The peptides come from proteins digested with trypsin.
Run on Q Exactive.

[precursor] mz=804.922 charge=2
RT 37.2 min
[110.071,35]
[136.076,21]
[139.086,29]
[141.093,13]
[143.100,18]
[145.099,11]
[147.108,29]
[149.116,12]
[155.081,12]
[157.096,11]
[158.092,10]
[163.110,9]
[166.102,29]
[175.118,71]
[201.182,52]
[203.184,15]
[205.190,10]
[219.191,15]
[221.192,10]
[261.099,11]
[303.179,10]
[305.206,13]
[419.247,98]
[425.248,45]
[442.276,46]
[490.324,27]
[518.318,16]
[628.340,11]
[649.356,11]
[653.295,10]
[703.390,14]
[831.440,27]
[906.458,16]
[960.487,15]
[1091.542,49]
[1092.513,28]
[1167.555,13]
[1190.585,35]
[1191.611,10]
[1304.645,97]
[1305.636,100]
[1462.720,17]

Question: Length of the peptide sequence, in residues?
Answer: Residues: 11.

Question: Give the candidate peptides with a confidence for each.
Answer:
1. (itraq8)-NVMEQFNPGLR [99%]

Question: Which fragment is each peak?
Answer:
419.247	b1
1304.645	b9-NH3
175.118	y1
1091.542	y9
442.276	y4
425.248	y4-NH3
1190.585	y10
490.324	a2
831.440	y7
906.458	b5
518.318	b2
960.487	y8
703.390	y6
1167.555	b7
155.081	int. PG
649.356	b3
158.092	y1-NH3

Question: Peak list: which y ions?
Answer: y1, y4, y6, y7, y8, y9 and y10.

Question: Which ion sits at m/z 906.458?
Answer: m/z 906.458 is assigned as b5, that is, the first 5 residues (NVMEQ), charge 1+.

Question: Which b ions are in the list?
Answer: b1, b2, b3, b5 and b7.

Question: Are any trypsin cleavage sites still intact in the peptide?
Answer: Zero missed sites.